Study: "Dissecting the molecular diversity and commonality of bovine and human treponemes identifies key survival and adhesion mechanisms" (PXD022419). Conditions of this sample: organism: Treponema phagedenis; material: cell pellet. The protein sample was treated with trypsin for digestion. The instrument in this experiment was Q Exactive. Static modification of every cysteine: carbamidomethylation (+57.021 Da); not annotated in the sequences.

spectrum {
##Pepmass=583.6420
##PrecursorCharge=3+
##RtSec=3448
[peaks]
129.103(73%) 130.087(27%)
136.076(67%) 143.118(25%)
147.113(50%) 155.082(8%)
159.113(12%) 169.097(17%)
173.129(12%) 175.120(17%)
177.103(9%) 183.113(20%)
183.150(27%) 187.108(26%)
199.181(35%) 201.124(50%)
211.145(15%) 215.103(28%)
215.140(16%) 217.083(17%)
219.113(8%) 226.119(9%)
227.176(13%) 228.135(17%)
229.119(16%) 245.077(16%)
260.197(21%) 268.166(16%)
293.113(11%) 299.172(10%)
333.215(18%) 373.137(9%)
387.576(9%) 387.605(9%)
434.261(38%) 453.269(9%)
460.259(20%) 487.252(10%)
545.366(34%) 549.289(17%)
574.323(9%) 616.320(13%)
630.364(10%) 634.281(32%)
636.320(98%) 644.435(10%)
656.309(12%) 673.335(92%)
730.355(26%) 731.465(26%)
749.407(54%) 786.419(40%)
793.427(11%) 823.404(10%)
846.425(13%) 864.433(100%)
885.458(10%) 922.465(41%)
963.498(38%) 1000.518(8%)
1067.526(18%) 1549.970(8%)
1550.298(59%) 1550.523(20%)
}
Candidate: KDMIQGIVDLSDTSVK
Probability: 99%
Modifications: none
Chemical formula: C74H129N19O27S
Error: +0.9 ppm
Explained intensity: 44%
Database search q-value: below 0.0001
Protein: HlyC/CorC family transporter (FUT82_15075, A0A0B7GTP3)
Position in protein: 26-41
Residues whose order the peaks leave open: K1-Q5, S14-V15
Matched peaks: {"y(1)-H2O": 129.103, "y(1)-NH3": 130.087, "y(1)": 147.113, "b(2)-H2O": 226.119, "internal IQG": 299.172, "y(3)": 333.215, "y(4)": 434.261, "y(5)": 549.289, "b(5)": 616.320, "y(6)": 636.320, "b(6)-NH3": 656.309, "b(6)": 673.335, "y(7)": 749.407, "b(7)": 786.419, "y(8)-H2O": 846.425, "y(8)": 864.433, "y(9)": 963.498, "b(9)": 1000.518}